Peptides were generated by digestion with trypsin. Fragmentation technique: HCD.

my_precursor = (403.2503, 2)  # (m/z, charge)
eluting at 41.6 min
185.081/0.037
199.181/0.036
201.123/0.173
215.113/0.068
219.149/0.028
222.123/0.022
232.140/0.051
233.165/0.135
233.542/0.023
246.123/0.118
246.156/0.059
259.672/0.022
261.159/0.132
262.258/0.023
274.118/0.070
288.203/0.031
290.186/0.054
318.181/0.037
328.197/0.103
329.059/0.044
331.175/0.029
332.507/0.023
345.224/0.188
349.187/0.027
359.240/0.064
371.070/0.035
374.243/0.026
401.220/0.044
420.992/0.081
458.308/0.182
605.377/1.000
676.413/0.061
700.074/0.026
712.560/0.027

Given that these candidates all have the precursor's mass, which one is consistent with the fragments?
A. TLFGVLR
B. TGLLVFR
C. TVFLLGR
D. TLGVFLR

C, that is, TVFLLGR. Matched b and y ions: 1 for A, 0 for B, 5 for C and 1 for D.

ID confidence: confident
Marked peaks: 201.12 [b2+]; 215.11 [y2-NH3+]; 232.14 [y2+]; 233.17 [FL-CO internal]; 261.16 [FL internal]; 328.20 [y3-NH3+]; 345.22 [y3+]; 374.24 [FLL internal]; 458.31 [y4+]; 605.38 [y5+]